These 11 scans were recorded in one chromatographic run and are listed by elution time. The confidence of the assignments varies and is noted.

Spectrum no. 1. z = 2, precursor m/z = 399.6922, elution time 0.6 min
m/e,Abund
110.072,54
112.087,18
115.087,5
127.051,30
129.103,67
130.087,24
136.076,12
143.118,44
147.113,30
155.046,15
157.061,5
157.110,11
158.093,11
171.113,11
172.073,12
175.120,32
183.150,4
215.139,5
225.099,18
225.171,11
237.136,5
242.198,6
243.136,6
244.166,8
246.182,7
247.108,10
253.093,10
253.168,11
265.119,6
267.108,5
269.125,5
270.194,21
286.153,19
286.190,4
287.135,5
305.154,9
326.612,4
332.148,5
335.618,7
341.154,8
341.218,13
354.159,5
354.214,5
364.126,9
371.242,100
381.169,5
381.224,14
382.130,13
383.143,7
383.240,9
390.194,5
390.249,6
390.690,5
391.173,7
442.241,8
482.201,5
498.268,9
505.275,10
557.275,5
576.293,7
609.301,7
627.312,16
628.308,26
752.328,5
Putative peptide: GNEDHVK (0.90)
PTMs: none | Cleavages seen: 5 of 6
Interpreted peaks:
y_1	147.113
y_2	246.182
y_3	383.240
y_4	498.268
y_5	627.312
b_2	172.073
y_1-H2O	129.103
y_1-NH3	130.087
y_5-H2O	609.301
y_5-H2O++	305.154
b_2-NH3	155.046
p-H2O++	390.690
immonium H	110.072

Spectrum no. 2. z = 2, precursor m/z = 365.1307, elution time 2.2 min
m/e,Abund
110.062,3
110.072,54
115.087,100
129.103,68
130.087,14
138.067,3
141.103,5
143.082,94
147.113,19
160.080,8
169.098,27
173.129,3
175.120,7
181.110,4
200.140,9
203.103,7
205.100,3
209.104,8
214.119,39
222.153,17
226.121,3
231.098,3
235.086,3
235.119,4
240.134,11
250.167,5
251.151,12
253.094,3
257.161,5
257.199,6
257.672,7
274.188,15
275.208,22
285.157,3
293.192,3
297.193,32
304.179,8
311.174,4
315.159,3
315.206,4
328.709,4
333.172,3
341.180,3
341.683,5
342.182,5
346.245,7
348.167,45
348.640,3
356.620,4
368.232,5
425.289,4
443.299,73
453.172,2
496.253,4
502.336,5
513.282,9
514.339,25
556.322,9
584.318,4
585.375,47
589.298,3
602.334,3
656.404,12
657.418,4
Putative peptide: no confident match

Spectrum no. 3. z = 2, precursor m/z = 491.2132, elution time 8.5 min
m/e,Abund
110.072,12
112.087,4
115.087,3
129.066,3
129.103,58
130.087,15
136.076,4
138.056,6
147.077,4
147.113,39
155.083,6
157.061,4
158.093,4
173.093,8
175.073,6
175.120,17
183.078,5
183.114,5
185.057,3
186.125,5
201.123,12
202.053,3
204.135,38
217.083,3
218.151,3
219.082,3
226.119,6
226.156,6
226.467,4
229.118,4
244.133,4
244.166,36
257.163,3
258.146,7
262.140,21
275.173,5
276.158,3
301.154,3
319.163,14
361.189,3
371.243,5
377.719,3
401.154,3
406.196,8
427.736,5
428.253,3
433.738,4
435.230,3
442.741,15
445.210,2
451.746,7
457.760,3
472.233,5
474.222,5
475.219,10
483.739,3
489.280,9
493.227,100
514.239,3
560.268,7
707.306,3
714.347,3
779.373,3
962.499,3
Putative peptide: unknown

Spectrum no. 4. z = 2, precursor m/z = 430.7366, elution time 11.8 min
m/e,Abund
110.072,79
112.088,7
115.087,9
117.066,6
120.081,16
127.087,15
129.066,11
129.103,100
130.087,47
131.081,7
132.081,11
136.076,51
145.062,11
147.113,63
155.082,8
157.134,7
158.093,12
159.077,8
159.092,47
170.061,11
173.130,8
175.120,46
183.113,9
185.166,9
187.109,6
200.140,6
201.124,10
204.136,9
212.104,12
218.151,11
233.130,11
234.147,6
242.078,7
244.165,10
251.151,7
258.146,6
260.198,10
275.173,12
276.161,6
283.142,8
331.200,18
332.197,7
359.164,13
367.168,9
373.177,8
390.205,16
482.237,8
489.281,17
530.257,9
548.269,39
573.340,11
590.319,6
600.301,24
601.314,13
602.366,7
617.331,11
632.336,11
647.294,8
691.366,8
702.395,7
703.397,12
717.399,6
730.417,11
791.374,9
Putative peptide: no peptide assigned

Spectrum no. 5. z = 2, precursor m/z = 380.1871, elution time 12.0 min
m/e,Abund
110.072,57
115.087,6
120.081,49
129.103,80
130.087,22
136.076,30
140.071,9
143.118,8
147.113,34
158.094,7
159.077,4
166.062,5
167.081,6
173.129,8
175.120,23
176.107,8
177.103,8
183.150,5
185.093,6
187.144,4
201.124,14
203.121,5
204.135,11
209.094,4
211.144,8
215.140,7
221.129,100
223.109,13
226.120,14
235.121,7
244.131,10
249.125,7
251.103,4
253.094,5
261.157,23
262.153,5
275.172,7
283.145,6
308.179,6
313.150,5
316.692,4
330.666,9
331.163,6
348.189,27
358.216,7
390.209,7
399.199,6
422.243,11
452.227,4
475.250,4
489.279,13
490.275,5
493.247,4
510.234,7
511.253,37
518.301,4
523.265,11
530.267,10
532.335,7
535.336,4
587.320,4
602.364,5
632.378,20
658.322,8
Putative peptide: unidentified

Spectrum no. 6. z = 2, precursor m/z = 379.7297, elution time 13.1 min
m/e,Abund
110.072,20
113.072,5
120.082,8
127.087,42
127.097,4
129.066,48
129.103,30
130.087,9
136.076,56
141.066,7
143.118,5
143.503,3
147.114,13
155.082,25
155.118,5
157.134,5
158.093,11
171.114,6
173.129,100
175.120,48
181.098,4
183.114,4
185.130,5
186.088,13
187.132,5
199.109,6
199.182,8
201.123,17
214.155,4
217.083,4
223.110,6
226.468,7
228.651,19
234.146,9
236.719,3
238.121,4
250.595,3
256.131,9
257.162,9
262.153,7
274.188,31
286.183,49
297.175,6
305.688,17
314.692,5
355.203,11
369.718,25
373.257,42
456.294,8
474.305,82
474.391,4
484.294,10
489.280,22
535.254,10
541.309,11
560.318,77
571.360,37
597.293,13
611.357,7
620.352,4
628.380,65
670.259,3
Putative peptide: unassigned

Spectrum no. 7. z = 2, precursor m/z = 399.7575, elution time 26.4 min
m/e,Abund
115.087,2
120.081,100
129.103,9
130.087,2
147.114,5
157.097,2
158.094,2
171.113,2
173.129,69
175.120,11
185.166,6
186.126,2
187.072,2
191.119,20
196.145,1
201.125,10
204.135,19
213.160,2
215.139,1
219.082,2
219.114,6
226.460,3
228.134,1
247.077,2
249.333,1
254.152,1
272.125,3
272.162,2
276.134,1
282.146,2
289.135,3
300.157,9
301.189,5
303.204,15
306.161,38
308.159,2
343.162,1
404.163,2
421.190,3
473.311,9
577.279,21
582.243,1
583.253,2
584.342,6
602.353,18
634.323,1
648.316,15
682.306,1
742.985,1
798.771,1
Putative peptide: no peptide assigned

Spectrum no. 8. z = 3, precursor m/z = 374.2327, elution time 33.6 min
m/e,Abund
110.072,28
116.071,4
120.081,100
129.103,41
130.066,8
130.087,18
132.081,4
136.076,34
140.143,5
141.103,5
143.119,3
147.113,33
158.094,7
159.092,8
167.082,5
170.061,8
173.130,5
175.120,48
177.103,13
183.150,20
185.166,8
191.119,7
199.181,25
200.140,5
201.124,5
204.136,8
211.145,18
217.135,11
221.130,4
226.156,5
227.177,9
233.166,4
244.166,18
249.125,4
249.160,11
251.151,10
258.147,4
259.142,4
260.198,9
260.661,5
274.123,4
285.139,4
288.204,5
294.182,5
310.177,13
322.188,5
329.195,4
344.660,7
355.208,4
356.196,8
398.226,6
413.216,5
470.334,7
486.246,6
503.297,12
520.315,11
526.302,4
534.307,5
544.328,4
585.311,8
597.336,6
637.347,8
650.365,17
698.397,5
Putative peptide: LLVPLVSSHR (0.80)
Interpreted peaks:
y_1	175.120
y_4	486.246
y_5	585.311
y_6	698.397
y_7++	398.226
b_2	227.177
y_1-NH3	158.094
a_2	199.181
immonium H	110.072

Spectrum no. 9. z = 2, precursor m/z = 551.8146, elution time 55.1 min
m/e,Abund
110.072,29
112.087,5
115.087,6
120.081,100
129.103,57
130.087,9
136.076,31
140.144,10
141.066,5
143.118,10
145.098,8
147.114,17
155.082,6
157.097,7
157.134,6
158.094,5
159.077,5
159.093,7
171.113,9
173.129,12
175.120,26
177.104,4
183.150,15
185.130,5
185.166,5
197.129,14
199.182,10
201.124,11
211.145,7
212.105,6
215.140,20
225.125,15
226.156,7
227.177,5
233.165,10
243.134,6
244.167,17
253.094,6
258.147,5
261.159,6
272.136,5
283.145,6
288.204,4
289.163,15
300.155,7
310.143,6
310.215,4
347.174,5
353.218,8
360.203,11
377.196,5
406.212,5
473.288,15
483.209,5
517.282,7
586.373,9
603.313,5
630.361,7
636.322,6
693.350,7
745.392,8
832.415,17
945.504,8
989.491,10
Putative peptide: KEKSLDNIR (0.85)
PTMs: none | Cleavages seen: 4 of 8
Interpreted peaks:
y_1	175.120
y_2	288.204
y_5	630.361
b_2	258.147
y_1-NH3	158.094
immonium R-NH3	112.087

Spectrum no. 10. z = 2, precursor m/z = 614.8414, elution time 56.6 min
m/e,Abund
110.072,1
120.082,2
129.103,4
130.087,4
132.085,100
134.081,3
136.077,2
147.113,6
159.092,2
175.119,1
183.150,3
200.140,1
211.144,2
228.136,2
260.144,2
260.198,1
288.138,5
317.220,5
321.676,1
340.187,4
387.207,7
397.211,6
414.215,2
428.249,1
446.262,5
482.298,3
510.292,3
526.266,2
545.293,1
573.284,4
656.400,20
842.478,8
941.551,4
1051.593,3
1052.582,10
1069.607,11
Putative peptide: GPLESVSIGEIK (0.80)
Interpreted peaks:
y_1	147.113
y_2	260.198
y_4	446.262
b_4	397.211
y_1-H2O	129.103
y_1-NH3	130.087
y_4-H2O	428.249

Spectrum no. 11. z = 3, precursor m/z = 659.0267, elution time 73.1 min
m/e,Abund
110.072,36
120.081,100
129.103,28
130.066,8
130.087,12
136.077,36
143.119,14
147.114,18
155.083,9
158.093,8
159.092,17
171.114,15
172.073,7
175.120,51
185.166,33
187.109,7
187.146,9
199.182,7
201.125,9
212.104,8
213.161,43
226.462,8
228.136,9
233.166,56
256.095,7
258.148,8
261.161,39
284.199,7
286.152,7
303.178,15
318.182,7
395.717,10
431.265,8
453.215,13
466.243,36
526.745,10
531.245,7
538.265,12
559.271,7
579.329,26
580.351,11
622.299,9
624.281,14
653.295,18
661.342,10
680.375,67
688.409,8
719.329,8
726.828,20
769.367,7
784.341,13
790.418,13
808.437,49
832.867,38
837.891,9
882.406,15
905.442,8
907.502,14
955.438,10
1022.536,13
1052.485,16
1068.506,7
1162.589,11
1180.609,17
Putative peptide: IGQLVILSVPGEFSTMAGR (0.80)
Interpreted peaks:
y_1	175.120
y_3	303.178
y_6	622.299
y_7	769.367
y_9	955.438
y_10	1052.485
y_10++	526.745
b_2	171.114
y_1-NH3	158.093
y_3-NH3	286.152
a_2	143.119
immonium F	120.081

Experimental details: enzyme=trypsin. MS2 fragmentation method: HCD.